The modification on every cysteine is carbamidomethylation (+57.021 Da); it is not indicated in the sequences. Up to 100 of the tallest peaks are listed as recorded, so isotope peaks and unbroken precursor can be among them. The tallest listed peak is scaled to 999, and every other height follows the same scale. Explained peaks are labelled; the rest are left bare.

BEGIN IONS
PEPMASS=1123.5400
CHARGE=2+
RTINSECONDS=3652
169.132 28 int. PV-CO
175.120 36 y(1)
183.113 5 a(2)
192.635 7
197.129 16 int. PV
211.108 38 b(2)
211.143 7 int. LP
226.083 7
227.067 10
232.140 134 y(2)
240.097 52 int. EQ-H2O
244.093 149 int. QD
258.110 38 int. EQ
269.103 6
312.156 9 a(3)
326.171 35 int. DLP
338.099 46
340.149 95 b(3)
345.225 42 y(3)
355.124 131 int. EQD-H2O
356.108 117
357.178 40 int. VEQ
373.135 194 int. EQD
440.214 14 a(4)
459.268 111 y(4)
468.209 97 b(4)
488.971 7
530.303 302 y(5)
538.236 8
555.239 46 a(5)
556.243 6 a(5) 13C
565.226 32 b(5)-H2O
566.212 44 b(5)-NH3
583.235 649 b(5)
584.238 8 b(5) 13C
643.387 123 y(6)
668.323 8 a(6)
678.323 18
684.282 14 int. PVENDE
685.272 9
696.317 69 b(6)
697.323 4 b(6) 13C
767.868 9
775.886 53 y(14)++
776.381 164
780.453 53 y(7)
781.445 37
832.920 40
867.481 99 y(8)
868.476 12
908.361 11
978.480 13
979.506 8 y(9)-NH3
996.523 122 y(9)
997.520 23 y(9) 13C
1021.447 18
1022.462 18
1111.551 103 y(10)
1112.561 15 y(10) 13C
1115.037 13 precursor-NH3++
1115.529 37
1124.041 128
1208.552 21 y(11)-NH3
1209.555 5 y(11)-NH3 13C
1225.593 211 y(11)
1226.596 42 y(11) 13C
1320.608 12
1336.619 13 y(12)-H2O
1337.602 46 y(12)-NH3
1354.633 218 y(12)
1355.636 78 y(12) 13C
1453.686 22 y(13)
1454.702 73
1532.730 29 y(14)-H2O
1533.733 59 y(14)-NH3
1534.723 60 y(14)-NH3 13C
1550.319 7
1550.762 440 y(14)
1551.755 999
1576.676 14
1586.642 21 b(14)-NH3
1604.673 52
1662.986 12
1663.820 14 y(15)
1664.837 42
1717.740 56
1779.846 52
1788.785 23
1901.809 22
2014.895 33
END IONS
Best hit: [Gln->pyro-Glu]-QVEQDLPVENDESHIANIGR [secure, 99%]
Modifications: cyclisation to pyroglutamate on the N-terminus; Calculated mass: 2245.0611 Da; Matched intensity: 67%; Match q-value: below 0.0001; Protein match: F-actin-capping protein subunit beta (SMACR_05175, A0A8S8ZTX3); Position in protein: 215-234; Measured neutral mass: 2245.065 Da; Residues the ladder does not order: Q1-V2

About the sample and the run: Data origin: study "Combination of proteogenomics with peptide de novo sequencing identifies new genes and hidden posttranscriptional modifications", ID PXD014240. The sample analysed here came from Sordaria macrospora. Experimental condition: strain: R19027 (wild type); genotype: wild type; genome: PRJNA391581; material: mycelium; time: 7 days; medium: BMM liquid medium; method: trypsin digestion, pH 8. Digestion: trypsin.